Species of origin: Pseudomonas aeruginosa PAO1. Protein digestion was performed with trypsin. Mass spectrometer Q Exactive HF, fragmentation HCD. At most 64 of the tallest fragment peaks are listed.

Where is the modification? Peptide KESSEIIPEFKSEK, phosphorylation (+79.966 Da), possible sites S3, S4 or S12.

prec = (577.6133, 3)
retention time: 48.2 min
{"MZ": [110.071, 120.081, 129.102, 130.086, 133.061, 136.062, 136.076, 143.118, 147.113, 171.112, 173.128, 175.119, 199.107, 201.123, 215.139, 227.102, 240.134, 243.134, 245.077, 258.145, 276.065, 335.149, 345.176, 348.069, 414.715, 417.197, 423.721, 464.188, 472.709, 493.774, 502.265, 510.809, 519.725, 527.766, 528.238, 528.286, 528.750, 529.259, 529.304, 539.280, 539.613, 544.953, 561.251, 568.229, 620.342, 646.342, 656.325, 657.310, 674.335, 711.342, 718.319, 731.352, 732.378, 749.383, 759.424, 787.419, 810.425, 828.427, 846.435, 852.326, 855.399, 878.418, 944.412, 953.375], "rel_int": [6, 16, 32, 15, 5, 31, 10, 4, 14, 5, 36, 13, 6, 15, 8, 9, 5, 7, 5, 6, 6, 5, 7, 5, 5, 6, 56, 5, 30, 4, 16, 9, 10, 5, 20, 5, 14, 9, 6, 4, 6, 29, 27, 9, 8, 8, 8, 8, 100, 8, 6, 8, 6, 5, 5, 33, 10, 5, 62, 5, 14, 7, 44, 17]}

Evidence: b6+ at 674.335, b7+ at 787.419 and y7+ at 944.412. Fits S12. Does not fit S4. The assignment to S12 agrees with b6+ at 674.335, b7+ at 787.419 and y7+ at 944.412, while the assignment to S3 does not. The site is S12: KESSEIIPEFKS(+79.97)EK.

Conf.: near certain
Peaks accounted for: y1+ at 147.113, y5+ at 718.319, y7+ at 944.412, y7++ at 472.709, b2+ at 258.145, b3+ at 345.176, b5+ at 561.251, b6+ at 674.335, b7+ at 787.419, y1-H2O+ at 129.102, y1-NH3+ at 130.086, y5-H3PO4+ at 620.342, y6-H3PO4+ at 749.383, y7-H3PO4+ at 846.435, y7-H3PO4++ at 423.721, b2-H2O+ at 240.134, b6-H2O+ at 656.325, b6-NH3+ at 657.310, a6+ at 646.342, a7+ at 759.424, p-H3PO4+++ at 544.953, internal-PE-CO at 199.107, internal-EI-CO at 215.139, internal-PE at 227.102, internal-EI at 243.134, internal-SSEI at 417.197, internal-PEFK at 502.265, Imm-F at 120.081